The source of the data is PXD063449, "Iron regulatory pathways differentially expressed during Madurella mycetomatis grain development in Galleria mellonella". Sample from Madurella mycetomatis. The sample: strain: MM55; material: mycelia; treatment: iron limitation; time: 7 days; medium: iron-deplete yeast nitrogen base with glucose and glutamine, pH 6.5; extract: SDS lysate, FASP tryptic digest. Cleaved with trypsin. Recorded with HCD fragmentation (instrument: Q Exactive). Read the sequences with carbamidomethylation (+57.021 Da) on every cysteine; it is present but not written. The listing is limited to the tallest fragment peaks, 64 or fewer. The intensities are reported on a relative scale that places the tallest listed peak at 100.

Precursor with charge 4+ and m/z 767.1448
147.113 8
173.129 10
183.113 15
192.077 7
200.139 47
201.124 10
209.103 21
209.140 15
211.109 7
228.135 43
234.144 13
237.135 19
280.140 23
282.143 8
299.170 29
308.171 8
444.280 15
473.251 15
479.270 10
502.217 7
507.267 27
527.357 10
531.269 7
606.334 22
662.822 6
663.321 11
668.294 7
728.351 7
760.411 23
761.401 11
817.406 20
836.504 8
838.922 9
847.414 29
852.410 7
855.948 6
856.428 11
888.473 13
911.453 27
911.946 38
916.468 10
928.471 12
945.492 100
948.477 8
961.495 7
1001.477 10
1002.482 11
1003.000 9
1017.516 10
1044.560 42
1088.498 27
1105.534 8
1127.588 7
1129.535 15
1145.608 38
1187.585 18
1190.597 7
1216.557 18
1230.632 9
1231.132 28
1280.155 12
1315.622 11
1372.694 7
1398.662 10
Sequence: NLAAHVSPAFRVEEGDQVTVGQCRPLSK (very strong)
Molecular formula: C131H213N41O42S; Explained intensity: 66%; Protein: Small ribosomal subunit protein uS17 N-terminal domain-containing protein (MMYC01_202868, A0A175W9F2); Location: 111-138; Protein's organism: Madurella mycetomatis; Neutral mass: 3064.550 Da; Order not shown by the fragments: N1-L2, A4-H5, S7-E14, G15-D16, C23-R24, P25-L26
Fragment matches:
147.113: y1
173.129: int(VT-CO)
183.113: int(VT-H2O)
200.139: a2
201.124: int(VT)
209.103: int(AH)
209.140: int(HV-CO)
211.109: b2-NH3
228.135: b2
234.144: y2
237.135: int(HV)
280.140: int(AAH)
282.143: b3-NH3
299.170: b3
308.171: int(AHV)
444.280: y4
473.251: y8 2+
479.270: a5
502.217: int(GQCR)
507.267: b5
606.334: b6
760.411: y6
761.401: b14 2+
847.414: b16 2+
888.473: y7
911.453: b17 2+
928.471: y8-NH3
945.492: y8
1003.000: b19-NH3 2+
1044.560: y9
1127.588: y10-H2O
1145.608: y10
1230.632: y22 2+
1280.155: y23 2+